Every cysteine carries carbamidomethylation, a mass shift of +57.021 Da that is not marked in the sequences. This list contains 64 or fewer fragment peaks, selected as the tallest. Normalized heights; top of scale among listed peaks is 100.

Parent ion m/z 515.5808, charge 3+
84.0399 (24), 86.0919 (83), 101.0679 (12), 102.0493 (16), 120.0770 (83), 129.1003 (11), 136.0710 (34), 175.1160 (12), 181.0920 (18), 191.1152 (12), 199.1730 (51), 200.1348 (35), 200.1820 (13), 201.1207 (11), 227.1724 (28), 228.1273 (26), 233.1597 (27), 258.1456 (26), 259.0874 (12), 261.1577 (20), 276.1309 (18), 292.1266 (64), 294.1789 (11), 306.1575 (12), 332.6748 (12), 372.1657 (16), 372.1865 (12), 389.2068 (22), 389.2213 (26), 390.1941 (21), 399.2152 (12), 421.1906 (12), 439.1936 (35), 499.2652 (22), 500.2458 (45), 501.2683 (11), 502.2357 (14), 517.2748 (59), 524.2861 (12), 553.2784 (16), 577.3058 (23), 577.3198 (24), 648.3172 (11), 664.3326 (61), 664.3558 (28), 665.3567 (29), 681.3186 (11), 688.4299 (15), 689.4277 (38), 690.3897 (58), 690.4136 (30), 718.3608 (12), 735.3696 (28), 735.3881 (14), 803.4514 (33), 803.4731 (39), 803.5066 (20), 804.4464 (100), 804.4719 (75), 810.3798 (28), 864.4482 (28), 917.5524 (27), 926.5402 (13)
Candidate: YQFIEEAFQNQK, 0.50; or YQFLEEAFQNQK, 0.50
Neutral mass: 1543.721 Da
Fragment ions for the first candidate: 120.0770 [imm(F)], 129.1003 [y1-H2O], 258.1456 [y2-NH3], 292.1266 [b2], 332.6748 [y5²⁺], 372.1865 [y3-NH3], 389.2213 [y3], 421.1906 [b3-H2O], 439.1936 [b3], 500.2458 [y4-NH3], 517.2748 [y4], 664.3326 [y5], 681.3186 [b5], 718.3608 [y6-NH3], 735.3696 [y6], 810.3798 [b6]

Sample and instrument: This one is from Homo sapiens. Sample details: strain: 414C2 induced pluripotent stem cell line; material: cells. Proteins were subjected to digestion with trypsin. Recorded on TripleTOF 5600.